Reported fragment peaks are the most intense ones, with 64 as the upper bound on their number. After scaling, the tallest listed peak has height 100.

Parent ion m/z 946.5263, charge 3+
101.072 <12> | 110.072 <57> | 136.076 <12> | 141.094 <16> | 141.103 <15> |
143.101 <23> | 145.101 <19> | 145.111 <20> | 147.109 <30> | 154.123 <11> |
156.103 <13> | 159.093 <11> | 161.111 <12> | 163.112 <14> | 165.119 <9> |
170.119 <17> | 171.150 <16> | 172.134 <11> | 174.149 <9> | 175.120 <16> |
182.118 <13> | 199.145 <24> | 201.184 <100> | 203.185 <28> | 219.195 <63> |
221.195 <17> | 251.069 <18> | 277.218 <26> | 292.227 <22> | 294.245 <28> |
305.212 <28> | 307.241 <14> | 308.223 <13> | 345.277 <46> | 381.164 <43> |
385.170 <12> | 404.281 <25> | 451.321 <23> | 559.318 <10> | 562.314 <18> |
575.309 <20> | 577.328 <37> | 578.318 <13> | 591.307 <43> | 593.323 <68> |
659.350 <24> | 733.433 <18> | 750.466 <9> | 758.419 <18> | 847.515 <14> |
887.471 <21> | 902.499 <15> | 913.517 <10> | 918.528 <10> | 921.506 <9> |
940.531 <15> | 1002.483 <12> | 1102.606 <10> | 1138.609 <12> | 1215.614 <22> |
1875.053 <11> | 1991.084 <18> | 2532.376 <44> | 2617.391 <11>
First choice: [iTRAQ8plex]-C[Carbamidomethyl]LRLQGLQAC[Carbamidomethyl]RLHTAVVSTPPR, uncertain
Precursor neutral mass: 2836.557 Da
Annotated peaks: 101.072 Q immonium, 110.072 H immonium, 175.120 y1+, 305.212 whole tag, 578.318 b2+, 847.515 b4+, 940.531 precursor-H2O+++, 1991.084 y18+

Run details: The sample derives from Homo sapiens. Sample conditions: material: wound scraping; clinical group: neuropathic diabetic foot ulcer. Proteins were proteolysed with trypsin. The data come from Q Exactive. Multiply charged fragments may be listed at their singly charged m/z, since the data were charge-deconvoluted.